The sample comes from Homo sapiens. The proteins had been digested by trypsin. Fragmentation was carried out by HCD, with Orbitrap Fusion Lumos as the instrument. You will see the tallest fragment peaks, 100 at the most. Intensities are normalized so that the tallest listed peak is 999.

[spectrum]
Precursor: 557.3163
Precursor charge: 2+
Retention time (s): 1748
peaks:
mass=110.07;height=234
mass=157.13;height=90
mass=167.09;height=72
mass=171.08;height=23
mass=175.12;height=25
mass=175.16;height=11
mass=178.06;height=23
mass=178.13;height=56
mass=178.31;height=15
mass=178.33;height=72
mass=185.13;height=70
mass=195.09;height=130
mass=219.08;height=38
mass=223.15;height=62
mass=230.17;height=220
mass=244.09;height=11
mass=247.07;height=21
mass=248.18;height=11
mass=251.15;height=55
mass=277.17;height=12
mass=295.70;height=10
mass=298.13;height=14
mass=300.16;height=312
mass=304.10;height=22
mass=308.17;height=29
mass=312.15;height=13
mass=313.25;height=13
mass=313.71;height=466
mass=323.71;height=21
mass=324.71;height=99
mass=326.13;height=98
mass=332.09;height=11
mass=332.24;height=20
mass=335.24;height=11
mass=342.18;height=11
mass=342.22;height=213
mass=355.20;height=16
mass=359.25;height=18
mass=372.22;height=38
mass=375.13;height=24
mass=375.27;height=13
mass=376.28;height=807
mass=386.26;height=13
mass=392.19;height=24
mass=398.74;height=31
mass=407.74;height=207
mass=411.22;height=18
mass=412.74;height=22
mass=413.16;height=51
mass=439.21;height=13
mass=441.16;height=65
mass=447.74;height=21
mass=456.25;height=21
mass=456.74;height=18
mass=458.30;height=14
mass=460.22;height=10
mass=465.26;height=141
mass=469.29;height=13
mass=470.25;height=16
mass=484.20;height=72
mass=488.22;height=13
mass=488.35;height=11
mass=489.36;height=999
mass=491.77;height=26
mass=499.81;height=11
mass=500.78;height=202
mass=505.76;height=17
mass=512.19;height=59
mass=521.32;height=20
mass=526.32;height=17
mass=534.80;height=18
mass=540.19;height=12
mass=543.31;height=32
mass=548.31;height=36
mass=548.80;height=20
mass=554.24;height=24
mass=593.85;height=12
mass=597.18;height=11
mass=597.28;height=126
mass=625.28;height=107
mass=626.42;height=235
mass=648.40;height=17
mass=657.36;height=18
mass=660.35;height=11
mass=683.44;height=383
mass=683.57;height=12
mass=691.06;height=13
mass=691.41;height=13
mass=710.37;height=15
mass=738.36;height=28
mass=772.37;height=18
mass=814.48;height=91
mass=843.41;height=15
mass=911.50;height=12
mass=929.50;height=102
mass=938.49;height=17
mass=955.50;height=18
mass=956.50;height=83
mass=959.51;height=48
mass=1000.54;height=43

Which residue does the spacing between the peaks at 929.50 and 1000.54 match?
That is a gap of 71.04, so it matches alanine (A) (residue mass 71.04).

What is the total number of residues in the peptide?
Peptide length = 8 residues.

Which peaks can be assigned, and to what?
376.28 -> y(1) +K(tmt), 489.36 -> y(2) +L, 626.42 -> y(3) +H, 683.44 -> y(4) +G, 342.22 -> y(4)^2, 814.48 -> y(5) +M, 407.74 -> y(5)^2, 929.50 -> y(6) +D, 465.26 -> y(6)^2, 1000.54 -> y(7) +A, 500.78 -> y(7)^2, 185.13 -> b(2) +IA, 300.16 -> b(3) +D, 488.22 -> b(5) +MG, 625.28 -> b(6) +H, 738.36 -> b(7) +L, 359.25 -> y(1)-17, 911.50 -> y(6)-18, 456.25 -> y(6)-18^2, 456.74 -> y(6)-17^2, 491.77 -> y(7)-18^2, 157.13 -> a(2), 460.22 -> a(5), 597.28 -> a(6), 710.37 -> a(7), 548.31 -> precursor-18^2, 548.80 -> precursor-17^2, 167.09 -> internal GH-28, 195.09 -> internal GH, 219.08 -> internal DM-28, 223.15 -> internal HL-28, 247.07 -> internal DM, 251.15 -> internal HL, 304.10 -> internal DMG, 308.17 -> internal GHL, 326.13 -> internal MGH, 375.13 -> internal ADMG, 439.21 -> internal MGHL, 441.16 -> internal DMGH, 110.07 -> immonium H, 230.17 -> whole tag

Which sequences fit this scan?
IADMGHLK(tmt)
Confidence in the match: 99%

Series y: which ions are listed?
y1, y2, y3, y4, y5, y6 and y7.